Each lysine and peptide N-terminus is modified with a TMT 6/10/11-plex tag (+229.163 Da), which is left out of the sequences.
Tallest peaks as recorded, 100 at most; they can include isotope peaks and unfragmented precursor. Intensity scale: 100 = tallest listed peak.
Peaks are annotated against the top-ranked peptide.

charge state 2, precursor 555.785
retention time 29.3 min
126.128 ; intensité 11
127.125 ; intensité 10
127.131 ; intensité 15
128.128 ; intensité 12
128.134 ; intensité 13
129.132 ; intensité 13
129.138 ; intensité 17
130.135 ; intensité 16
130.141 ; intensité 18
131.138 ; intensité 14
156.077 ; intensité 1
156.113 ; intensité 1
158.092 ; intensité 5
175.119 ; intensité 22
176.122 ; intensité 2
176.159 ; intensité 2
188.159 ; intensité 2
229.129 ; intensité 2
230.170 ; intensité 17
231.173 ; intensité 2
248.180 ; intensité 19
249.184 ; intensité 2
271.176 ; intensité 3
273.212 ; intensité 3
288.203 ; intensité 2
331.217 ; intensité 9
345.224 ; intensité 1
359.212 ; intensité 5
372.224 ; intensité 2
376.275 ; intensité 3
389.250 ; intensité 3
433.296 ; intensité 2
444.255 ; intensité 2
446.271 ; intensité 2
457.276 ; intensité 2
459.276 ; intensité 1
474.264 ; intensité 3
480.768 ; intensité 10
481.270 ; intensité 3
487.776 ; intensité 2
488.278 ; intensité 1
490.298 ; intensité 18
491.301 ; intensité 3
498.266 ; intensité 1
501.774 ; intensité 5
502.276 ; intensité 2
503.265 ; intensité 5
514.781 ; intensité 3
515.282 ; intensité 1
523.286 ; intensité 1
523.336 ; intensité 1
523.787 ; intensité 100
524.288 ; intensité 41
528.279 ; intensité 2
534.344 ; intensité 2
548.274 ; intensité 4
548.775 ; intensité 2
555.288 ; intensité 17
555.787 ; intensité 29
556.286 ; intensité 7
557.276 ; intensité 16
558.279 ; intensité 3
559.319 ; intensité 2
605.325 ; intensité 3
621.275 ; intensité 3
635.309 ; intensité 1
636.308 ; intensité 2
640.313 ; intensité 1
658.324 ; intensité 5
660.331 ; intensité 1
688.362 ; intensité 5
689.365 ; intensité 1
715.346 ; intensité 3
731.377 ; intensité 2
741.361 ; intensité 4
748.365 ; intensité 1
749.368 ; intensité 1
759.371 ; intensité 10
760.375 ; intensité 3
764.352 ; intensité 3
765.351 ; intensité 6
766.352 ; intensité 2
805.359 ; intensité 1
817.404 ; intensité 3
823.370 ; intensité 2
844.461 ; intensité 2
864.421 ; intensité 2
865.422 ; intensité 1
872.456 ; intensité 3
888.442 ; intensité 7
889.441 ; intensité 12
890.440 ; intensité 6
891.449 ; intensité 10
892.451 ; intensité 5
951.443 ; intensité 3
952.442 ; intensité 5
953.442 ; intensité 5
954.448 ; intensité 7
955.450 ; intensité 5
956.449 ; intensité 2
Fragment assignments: {"126.128": "tag reporter", "127.125": "tag reporter", "127.131": "tag reporter", "128.128": "tag reporter", "128.134": "tag reporter", "129.132": "tag reporter", "129.138": "tag reporter", "130.135": "tag reporter", "130.141": "tag reporter", "131.138": "tag reporter", "158.092": "y1-NH3", "175.119": "y1", "176.122": "y1 13C", "230.170": "cleaved tag", "231.173": "cleaved tag 13C", "271.176": "y2-NH3", "288.203": "y2", "331.217": "a1", "359.212": "b1", "372.224": "y3-NH3", "389.250": "y3", "490.298": "y4", "491.301": "y4 13C", "523.787": "prec-CH4SO^2", "524.288": "prec-CH4SO^2 13C", "555.787": "prec^2", "556.286": "prec^2 13C", "557.276": "b3-CH4SO", "558.279": "b3-CH4SO 13C", "605.325": "y5", "621.275": "b3", "658.324": "b4-CH4SO", "688.362": "y6-CH4SO", "689.365": "y6-CH4SO 13C", "759.371": "b5-CH4SO", "760.375": "b5-CH4SO 13C", "805.359": "b5-H2O", "823.370": "b5", "872.456": "b6-CH4SO"}
Putative peptide: EM[Oxidation]DTTLR
Certainty: 99%
Modifications: oxidation on M2
Elemental formula: C42[13C]4H80N11[15N]O17S
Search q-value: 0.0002
Observed mass: 1109.555 Da
Stretches of unproven order: none

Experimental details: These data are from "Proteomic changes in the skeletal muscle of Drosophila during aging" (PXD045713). Sample organism: Drosophila melanogaster. Experimental condition: run type: fraction series; strain: w1118; material: thorax (skeletal muscle), male; mixed conditions: age 1 week and 8 weeks; fraction: 1. Cleavage enzyme: trypsin. Fragmentation: HCD; instrument: Orbitrap Fusion.